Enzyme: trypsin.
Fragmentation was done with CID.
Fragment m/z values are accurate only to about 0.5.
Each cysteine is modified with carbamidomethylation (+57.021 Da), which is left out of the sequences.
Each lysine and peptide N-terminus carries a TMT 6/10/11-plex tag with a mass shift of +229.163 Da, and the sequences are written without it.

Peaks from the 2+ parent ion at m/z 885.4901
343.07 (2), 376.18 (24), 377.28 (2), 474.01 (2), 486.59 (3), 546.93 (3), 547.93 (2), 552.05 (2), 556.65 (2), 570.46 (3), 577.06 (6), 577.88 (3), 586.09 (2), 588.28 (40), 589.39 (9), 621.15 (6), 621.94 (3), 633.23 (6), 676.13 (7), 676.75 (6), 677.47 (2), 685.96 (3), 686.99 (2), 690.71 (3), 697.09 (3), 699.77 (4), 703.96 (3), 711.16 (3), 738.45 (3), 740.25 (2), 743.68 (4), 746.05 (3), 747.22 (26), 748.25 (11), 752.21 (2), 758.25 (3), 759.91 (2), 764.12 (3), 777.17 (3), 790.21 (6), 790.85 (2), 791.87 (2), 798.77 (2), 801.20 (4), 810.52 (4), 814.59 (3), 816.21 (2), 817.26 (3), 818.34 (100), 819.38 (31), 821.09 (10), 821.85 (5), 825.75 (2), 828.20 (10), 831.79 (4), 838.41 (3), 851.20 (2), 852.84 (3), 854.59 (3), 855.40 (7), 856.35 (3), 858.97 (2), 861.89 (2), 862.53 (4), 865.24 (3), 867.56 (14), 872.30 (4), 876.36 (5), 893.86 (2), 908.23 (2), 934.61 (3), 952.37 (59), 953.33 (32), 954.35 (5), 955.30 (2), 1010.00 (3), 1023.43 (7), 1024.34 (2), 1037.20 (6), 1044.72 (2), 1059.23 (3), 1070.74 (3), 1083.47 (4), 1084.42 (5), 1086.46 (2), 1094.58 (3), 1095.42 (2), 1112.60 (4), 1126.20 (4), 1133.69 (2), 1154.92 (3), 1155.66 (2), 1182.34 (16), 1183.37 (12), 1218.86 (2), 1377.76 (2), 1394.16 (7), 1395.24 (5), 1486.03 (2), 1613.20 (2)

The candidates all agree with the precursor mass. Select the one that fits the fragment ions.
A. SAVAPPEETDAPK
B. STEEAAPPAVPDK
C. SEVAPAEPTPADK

B fits best.

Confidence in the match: almost certain
Peak annotations: b6 = 818.34, y7 = 952.37, y3 = 588.28, y7 13C = 953.33, b6 13C = 819.38, b5 = 747.22, y1 = 376.18, b10 = 1182.34, b10 13C = 1183.37, b5 13C = 748.25, y3 13C = 589.39, y8 = 1023.43, b4 = 676.13, y6 = 855.40, y11 2+ = 676.75, parent-H2O 2+ = 876.36, b9 = 1083.47, y9 = 1094.58, y6 13C = 856.35, y5 = 758.25, y6-NH3 = 838.41, y1 13C = 377.28, y8 13C = 1024.34, y9 13C = 1095.42